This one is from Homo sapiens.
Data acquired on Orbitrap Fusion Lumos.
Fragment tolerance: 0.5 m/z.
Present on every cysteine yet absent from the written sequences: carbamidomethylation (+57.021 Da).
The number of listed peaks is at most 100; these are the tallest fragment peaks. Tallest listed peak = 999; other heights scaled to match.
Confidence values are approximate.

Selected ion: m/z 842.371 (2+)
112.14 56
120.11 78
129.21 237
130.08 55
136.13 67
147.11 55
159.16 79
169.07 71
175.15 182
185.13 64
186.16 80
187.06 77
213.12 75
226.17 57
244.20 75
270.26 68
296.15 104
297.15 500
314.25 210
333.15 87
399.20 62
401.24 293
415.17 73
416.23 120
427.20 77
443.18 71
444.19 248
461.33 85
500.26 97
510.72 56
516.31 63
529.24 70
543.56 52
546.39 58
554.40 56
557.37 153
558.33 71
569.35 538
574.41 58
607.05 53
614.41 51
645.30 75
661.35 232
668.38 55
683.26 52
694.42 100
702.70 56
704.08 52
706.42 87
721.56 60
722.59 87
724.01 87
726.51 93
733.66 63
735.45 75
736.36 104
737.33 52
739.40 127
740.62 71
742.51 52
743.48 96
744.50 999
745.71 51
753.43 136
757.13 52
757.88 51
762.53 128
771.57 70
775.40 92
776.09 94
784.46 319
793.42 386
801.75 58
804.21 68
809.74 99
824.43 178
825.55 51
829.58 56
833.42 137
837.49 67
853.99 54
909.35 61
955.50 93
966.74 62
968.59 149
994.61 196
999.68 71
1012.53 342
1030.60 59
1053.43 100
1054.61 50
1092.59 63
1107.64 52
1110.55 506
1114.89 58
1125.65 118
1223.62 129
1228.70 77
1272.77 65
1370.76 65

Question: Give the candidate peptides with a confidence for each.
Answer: QGQFLGSETS(+79.97)PAPER (high)

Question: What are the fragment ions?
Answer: 120.11 (imm. F); 169.07 (b2-NH3); 175.15 (y1); 186.16 (b2); 296.15 (b3-H2O); 297.15 (b3-NH3); 314.25 (b3); 401.24 (y3); 443.18 (b4-H2O); 444.19 (b4-NH3); 461.33 (b4); 546.39 (a5); 557.37 (b5-NH3); 558.33 (b5-NH3 isotope); 569.35 (y5); 574.41 (b5); 614.41 (b6-NH3); 736.36 (y6); 737.33 (y6 isotope); 739.40 (y7-H3PO4); 793.42 (precursor-H3PO4++); 833.42 (precursor-H2O++); 837.49 (y7); 955.50 (y9-H3PO4); 1012.53 (y10-H3PO4); 1053.43 (y9); 1054.61 (y9 isotope); 1092.59 (y10-H2O); 1110.55 (y10); 1125.65 (y11-H3PO4); 1223.62 (y11); 1272.77 (y12-H3PO4); 1370.76 (y12)

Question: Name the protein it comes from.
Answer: Inositol-trisphosphate 3-kinase B (ITPKB, P27987), residues 346 to 360.

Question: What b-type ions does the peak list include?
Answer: b2, b3, b4 and b5.